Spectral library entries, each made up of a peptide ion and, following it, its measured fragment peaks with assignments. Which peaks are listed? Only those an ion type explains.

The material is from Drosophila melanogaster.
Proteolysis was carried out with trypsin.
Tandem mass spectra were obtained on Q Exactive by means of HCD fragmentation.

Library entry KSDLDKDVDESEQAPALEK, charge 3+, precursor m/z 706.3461
(101.071,24) [immonium Q] / (102.055,22) [immonium E] /
(129.102,100) [y1-H2O] / (130.086,22) [y1-NH3] /
(147.112,38) [y1] / (199.107,10) [b2-NH3] /
(240.134,34) [int. APA] / (258.144,30) [y2-H2O] /
(276.155,19) [y2] / (282.181,12) [int. PAL] /
(389.240,16) [y3] / (411.223,15) [int. PALE] /
(508.745,10) [b9++] / (557.329,71) [y5] /
(559.270,16) [b5] / (628.365,31) [y6] /
(739.398,18) [y7-NH3] / (756.426,12) [y7] /
(885.468,12) [y8] / (972.498,18) [y9] /
(1216.561,12) [y11]
Posterior probability: 99%

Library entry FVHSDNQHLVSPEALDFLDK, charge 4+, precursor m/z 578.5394
(102.055,20) [immonium E] / (110.072,95) [immonium H] /
(120.081,100) [immonium F] / (129.102,57) [y1-H2O] /
(130.087,20) [y1-NH3] / (147.113,42) [y1] /
(157.134,26) [int. AL-CO] / (185.092,23) [int. SP] /
(185.129,11) [int. AL] / (185.165,10) [int. LV-CO] /
(199.108,13) [int. PE-CO] / (201.123,16) [int. LD-CO] /
(213.160,13) [int. LV] / (219.150,25) [a2] /
(227.103,38) [int. PE] / (229.119,18) [int. LD] /
(235.108,57) [int. DF-CO] / (244.129,13) [y2-H2O] /
(262.140,77) [y2] / (263.103,38) [int. DF] /
(298.140,26) [int. PEA] / (300.155,16) [int. ALD] /
(314.137,15) [int. SPE] / (375.225,42) [y3] /
(376.187,28) [int. LDF] / (384.203,34) [b3] /
(483.215,76) [b8++] / (522.293,55) [y4] /
(539.757,60) [b9++] / (589.292,38) [b10++] /
(623.802,73) [b11-H2O++] / (632.807,66) [b11++] /
(637.319,99) [y5] / (745.856,19) [b13++] /
(746.357,20) [b13++ iso1] / (750.403,36) [y6] /
(821.440,36) [y7] / (828.363,29) [b7] /
(965.417,16) [b8] / (1078.509,11) [b9] /
(1177.573,18) [b10]
Posterior probability: 99%

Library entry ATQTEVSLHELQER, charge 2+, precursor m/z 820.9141
(101.071,43) [immonium Q] / (110.071,7) [immonium H] /
(145.097,10) [a2] / (155.081,20) [b2-H2O] /
(173.092,11) [b2] / (175.118,22) [y1] /
(202.118,4) [int. TQ-CO] / (212.103,20) [int. TQ-H2O] /
(213.086,8) [int. TE-H2O] / (230.113,20) [int. TQ] /
(231.096,8) [int. TE] / (283.139,21) [b3-H2O] /
(301.150,9) [b3] / (304.161,9) [y2] /
(313.149,7) [int. TQT-H2O] / (330.165,5) [int. TEV] /
(331.161,4) [int. TQT] / (341.143,9) [int. QTE-H2O] /
(359.155,6) [int. QTE] / (384.188,13) [b4-H2O] /
(385.175,4) [b4-NH3] / (402.198,13) [b4] /
(432.218,11) [y3] / (467.223,4) [int. SLHE] /
(506.263,5) [y8++] / (513.228,19) [b5-H2O] /
(531.240,9) [b5] / (545.304,28) [y4] /
(555.799,9) [y9++] / (612.302,5) [b6-H2O] /
(620.316,4) [y10++] / (620.816,5) [y10++ iso1] /
(670.842,15) [y11++] / (674.344,31) [y5] /
(725.864,13) [y12-H2O++] / (726.361,26) [y12-NH3++] /
(734.873,8) [y12++] / (785.401,6) [y13++] /
(811.404,70) [y6] / (924.489,25) [y7] /
(993.506,5) [y8-H2O] / (994.485,4) [y8-NH3] /
(1011.519,100) [y8] / (1110.588,64) [y9] /
(1239.630,37) [y10] / (1340.680,36) [y11] /
(1468.728,4) [y12]
Posterior probability: 99%